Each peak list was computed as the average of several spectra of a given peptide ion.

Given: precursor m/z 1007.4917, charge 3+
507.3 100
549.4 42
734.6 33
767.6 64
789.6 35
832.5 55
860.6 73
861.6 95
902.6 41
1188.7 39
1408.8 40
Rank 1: LVHTGPGVVSM(ox)ANAGPNTN(deam)GSQFFIC(cam)TVK
Estimated probability: 35%
Competing matches: LVHTGPGVVSM(ox)AN(deam)AGPNTNGSQFFIC(cam)TVK (15%); LVHTGPGVVSM(ox)ANAGPN(deam)TNGSQFFIC(cam)TVK (5%)
The fragments leave the site open.
Ion assignments for the first candidate:
507.3: y4
767.6: y6
860.6: b9 or b18^2

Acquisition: This sample is of Zea mays origin. Fragment ions were generated by HCD. Expect fragment mass errors of up to 0.5 m/z.